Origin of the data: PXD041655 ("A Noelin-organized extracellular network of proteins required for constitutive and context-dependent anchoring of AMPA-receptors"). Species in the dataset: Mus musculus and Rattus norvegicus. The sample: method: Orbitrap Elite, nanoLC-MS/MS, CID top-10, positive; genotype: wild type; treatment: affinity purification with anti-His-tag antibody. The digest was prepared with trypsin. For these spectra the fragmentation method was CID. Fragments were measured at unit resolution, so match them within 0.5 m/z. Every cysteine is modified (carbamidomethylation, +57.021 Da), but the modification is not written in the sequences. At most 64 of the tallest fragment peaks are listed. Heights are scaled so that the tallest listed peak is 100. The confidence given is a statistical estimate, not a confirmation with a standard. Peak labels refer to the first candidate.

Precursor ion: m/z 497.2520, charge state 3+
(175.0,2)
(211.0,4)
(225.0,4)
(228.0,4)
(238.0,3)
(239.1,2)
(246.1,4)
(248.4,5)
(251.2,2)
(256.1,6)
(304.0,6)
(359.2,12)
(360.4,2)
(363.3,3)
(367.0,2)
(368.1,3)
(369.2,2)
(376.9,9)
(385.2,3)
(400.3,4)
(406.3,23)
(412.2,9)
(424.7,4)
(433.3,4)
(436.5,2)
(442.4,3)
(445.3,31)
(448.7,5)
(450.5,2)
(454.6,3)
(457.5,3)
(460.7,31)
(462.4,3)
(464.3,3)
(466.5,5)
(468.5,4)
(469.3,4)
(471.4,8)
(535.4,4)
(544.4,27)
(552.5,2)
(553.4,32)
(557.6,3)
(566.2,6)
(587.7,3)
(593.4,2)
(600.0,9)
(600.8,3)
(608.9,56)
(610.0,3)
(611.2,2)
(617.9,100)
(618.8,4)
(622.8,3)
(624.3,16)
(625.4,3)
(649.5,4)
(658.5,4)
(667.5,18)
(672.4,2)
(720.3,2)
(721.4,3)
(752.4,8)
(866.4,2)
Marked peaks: {"y1": 175.0, "y2": 246.1, "y3": 359.2, "y5": 624.3, "y6": 752.4, "y6++": 376.9, "y7++": 445.3, "y9++": 553.4, "y10++": 617.9, "y10+++": 412.2, "y11++": 667.5, "b2": 256.1, "b3": 385.2, "b7": 866.4, "y9-H2O++": 544.4, "y10-H2O++": 608.9, "y10-H2O+++": 406.3, "y3 isotope": 360.4, "y5 isotope": 625.4}
Possible identities:
  (+27.99)-QVEESHKQHLAR (80%)
Measured neutral mass: 1488.734 Da